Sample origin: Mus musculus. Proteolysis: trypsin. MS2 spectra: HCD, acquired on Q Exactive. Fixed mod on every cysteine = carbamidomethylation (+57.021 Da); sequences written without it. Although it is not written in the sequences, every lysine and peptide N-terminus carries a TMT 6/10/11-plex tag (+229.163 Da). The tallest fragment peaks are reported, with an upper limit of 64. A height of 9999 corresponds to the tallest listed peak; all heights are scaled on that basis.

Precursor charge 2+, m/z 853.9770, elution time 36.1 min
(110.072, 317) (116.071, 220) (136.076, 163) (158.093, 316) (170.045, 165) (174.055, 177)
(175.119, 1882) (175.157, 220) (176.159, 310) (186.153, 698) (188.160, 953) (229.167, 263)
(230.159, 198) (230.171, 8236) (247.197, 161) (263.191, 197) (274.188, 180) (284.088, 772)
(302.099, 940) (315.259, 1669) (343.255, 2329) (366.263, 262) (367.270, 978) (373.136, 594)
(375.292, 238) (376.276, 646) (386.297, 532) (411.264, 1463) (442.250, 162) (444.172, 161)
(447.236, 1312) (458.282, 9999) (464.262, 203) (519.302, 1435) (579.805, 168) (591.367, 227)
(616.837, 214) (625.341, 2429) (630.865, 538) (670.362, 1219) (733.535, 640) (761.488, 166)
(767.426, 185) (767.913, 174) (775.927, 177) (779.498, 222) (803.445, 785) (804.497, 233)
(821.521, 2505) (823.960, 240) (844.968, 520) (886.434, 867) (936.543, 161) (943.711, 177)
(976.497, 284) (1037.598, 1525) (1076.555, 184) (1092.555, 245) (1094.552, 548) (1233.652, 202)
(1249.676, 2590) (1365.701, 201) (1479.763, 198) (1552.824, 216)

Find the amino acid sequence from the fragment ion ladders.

The neutral mass of the precursor (m/z 853.9770, 2+) is 1705.939 Da.

y series, C-terminal residue first, counted from water plus a proton (19.018):
y1 175.119: +156.101 = R
y2 274.188: +99.069 = V
y3 464.262: +190.074 = W(+3.99)
y4 821.521: +357.259 = K(+229.16)
y5 936.543: +115.022 = D
y6 1037.598: +101.055 = T
y8 1249.676: +212.078 = a gap (could be D + P, in either order)
End of the y ladder to MH+: 457.27 = a gap (could be D + L/I, or E + V, or M + P, after taking off the terminal +229.16, in either order)

Series: b; read from: N-terminus; start: a proton (1.007):
b1 343.255: +342.248 = L/I with the terminal +229.16
b2 458.282: +115.027 = D
b4 670.362: +212.080 = a gap (could be D + P, in either order)
b6 886.434: +216.072 = a gap (could be D + T, or E + S, in either order)

Putting the steps together: LD{212.080}TDKW(kyn)VR. This is not a full sequence. Leu and Ile weigh the same, so both are written L.

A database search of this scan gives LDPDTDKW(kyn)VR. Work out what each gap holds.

212.080: PD, 212.080 by calculation
Peptide mass: 1705.940 Da (calculated).

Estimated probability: 90%
Fragment ions:
458.282 → b2
230.171 → tag ion
1249.676 → y8
821.521 → y4
625.341 → y8^2+
343.255 → b1
175.119 → y1
315.259 → a1
1037.598 → y6
519.302 → y6^2+
447.236 → y3-NH3
670.362 → b4
886.434 → b6
844.968 → precursor-H2O^2+
158.093 → y1-NH3
976.497 → PDTDKW(kyn) internal
804.497 → y4-NH3
464.262 → y3
274.188 → y2
936.543 → y5